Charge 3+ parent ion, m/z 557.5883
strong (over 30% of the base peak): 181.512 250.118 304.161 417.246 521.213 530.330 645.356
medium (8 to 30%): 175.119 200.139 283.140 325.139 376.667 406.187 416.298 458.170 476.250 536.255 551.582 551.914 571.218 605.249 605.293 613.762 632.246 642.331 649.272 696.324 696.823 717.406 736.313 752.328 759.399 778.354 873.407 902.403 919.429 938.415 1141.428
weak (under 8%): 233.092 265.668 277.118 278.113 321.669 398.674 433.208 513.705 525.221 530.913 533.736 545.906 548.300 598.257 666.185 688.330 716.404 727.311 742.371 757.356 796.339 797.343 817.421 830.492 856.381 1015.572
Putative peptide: AKFEEM[+15.9949]C[+57.0215]NDLLER (prob. 99%)
Mods: oxidation on M6 and carbamidomethylation on C7; Elemental formula: C69H111N19O25S2; Precursor mass error: -0.6 ppm; Bond coverage: 10 of 12; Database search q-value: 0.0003; Neutral mass: 1669.743 Da; Order taken from the database: A1-K2, F3-E4
Identified fragments:
y1: 175.119
y2: 304.161
y3: 417.246
y4: 530.330
y4++: 265.668
y5: 645.356
y6: 759.399
y7: 919.429
y8++: 533.736
y9++: 598.257
y11++: 736.313
b2: 200.139
b4: 476.250
b5: 605.293
b6: 752.328
b6++: 376.667
b8++: 513.705
b9: 1141.428
b9++: 571.218
y6-NH3: 742.371
y7-NH3: 902.403
y8-NH3++: 525.221
y11-H2O++: 727.311
b6-CH4SO: 688.330
parent-CH4SO+++: 536.255
parent-H2O+++: 551.582
parent-NH3+++: 551.914
int FE: 277.118

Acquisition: The sample comes from Chlamydomonas reinhardtii. Sample conditions: strain: CC-4422 (dhc1b-3, mt+); genotype: dhc1b-3 temperature-sensitive dynein-2 heavy chain mutant; material: cilia; treatment: 34 °C for 10 hours, in situ DSSO cross-linking; medium: Tris-acetate-phosphate (TAP); extract: DSSO cross-linked peptides, size exclusion chromatography fraction; fraction: SEC B12. Protein cleavage by trypsin. Acquisition instrument: Orbitrap Eclipse.